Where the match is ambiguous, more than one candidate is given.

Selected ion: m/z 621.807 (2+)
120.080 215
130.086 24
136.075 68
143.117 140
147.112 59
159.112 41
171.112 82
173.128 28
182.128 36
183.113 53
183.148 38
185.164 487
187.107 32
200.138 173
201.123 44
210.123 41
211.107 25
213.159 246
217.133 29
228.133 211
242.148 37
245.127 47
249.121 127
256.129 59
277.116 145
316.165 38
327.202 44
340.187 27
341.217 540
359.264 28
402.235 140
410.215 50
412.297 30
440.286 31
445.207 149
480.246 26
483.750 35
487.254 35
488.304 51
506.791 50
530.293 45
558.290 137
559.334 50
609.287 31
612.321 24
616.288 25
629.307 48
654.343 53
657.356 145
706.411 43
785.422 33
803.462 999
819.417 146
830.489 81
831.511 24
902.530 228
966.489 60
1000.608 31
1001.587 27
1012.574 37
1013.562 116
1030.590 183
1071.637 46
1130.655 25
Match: FEFPLEFEGK
Chance of being right: 0.90
Other candidates: -
Modifications: none | Chemical formula: C61H83N11O17 | Share of listed intensity explained: 15% | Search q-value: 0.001 | Protein's organism: Caenorhabditis elegans | Neutral mass: 1241.599 Da | Residues the ladder does not order: F1-E2, P4-L5, F7-G9
Peak identities:
120.080  immonium F
819.417  y7
277.116  b2
249.121  a2
966.489  y8
147.112  y1
410.215  y7^2+
483.750  y8^2+
187.107  y2-NH3
609.287  y5
480.246  y4
130.086  y1-NH3

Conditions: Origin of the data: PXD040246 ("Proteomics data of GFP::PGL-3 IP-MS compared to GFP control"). Organism: Caenorhabditis elegans. Sample details: material: embryos; treatment: heat stress (26 °C); extract: GFP-Trap immunoprecipitation. Proteins were subjected to digestion with trypsin. Recorded with HCD fragmentation (instrument: Orbitrap Exploris 480).